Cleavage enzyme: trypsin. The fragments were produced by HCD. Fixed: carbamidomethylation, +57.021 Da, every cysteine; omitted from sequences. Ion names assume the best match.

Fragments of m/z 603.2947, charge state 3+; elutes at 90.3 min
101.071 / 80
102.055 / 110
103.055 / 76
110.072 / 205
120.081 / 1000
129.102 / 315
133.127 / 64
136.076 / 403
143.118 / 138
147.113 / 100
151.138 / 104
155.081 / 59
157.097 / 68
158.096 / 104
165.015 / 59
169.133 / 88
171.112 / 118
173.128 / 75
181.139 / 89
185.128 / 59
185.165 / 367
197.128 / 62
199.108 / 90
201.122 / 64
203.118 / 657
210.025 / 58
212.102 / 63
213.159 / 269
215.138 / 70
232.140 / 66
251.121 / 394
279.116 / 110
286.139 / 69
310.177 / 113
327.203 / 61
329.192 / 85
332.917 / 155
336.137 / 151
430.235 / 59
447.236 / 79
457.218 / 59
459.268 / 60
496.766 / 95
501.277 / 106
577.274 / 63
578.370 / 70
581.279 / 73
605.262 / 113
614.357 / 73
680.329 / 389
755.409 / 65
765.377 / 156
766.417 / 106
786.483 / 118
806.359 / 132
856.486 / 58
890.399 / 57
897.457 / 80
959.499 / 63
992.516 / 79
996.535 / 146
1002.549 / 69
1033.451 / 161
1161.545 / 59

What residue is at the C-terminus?
Lysine [K].

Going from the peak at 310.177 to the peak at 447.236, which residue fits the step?
The interval measures 137.059 and matches histidine (H), residue mass 137.059.

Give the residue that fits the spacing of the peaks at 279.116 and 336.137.
The interval measures 57.021 and matches glycine (G), residue mass 57.021.

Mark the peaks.
147.113 = y1+, 310.177 = y2+, 447.236 = y3+, 1033.451 = y8+, 1161.545 = y9+, 581.279 = y9++, 680.329 = y11++, 765.377 = y13++, 279.116 = b2+, 336.137 = b3+, 129.102 = y1-H2O+, 251.121 = a2+, 327.203 = int PTK, 102.055 = imm. E, 110.072 = imm. H, 120.081 = imm. F, 136.076 = imm. Y

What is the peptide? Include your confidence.
FMGLPTKDDNLEHYK
Estimated probability: 99%

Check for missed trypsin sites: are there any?
Number missed: 1, directly after K7.